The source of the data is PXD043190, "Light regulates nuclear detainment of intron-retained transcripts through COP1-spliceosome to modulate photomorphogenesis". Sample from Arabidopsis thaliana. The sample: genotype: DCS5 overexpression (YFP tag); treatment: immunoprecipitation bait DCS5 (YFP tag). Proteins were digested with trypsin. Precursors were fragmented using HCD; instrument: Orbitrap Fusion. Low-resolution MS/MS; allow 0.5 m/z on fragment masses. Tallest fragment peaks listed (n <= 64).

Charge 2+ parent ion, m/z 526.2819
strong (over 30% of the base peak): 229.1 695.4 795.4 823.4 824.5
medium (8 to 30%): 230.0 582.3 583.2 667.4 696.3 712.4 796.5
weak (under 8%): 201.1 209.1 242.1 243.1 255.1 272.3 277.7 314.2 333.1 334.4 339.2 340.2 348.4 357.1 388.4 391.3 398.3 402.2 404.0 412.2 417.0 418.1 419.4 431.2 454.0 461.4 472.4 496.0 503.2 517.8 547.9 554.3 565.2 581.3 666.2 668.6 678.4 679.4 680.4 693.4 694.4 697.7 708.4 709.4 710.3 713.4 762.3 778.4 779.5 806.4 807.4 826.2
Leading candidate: DRFYIQPL
Confidence: weak, 50%
Other candidates: DRFYLQPL (weak, 50%)
These differ only by I and L, which have the same mass.
Neutral mass: 1050.549 Da
Labelled peaks (best match): {"y2": 229.1, "b2-NH3": 255.1, "b2": 272.3, "y3-H2O": 339.2, "b3-NH3": 402.2, "b3": 419.4, "a4": 554.3, "b4-NH3": 565.2, "b4": 582.3, "b4 13C": 583.2, "a5": 667.4, "b5": 695.4, "b5 13C": 696.3, "a6": 795.4, "b6-NH3": 806.4, "b6-NH3 13C": 807.4, "b6": 823.4, "b6 13C": 824.5}